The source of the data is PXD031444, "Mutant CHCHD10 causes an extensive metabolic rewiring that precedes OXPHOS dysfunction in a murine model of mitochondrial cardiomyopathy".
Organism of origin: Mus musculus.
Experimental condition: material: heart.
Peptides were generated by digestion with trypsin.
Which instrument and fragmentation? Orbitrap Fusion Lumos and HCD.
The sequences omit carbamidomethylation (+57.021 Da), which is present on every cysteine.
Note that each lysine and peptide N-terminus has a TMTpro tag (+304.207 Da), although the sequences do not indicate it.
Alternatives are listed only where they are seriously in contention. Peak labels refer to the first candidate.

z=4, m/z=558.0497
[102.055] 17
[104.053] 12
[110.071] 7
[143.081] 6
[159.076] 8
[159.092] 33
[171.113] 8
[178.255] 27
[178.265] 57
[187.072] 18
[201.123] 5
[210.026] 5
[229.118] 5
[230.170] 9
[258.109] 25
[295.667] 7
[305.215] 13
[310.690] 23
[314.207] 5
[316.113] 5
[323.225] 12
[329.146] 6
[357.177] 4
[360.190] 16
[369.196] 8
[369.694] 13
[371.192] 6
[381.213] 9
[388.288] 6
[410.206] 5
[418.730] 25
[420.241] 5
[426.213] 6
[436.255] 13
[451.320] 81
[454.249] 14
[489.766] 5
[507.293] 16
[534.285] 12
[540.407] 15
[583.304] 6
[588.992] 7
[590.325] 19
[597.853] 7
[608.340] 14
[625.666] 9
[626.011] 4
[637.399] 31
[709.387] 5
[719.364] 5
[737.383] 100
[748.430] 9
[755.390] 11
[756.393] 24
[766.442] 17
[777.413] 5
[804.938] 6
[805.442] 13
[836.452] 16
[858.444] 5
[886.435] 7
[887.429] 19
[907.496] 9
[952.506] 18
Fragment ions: immonium E 102.055; immonium M 104.053; internal AA 143.081; internal AD-CO 159.076; immonium W 159.092; internal VA 171.113; internal AD 187.072; internal EV-CO 201.123; internal EV 229.118; internal AAD 258.109; whole tag 305.215; y2-NH3²⁺ 310.690; internal GEE 316.113; internal AADA 329.146; internal VAAD 357.177; internal EVAA 371.192; b1 436.255; y1 451.320; b2 507.293; b3-H2O 590.325; b3 608.340; y2 637.399; a4 709.387; b4 737.383; y3-H2O 748.430; y3 766.442; b5 836.452; b6 907.496; y5 952.506
Possible peptides:
#1 MATEVAADALGEEWK (secure, 99%)
Formula: C86[13C]14H159N19[15N]4O31S
Calculated mass: 2228.1644 Da
Mass error: +2.4 ppm
Matched intensity: 58%
Cleavages seen: 10 of 14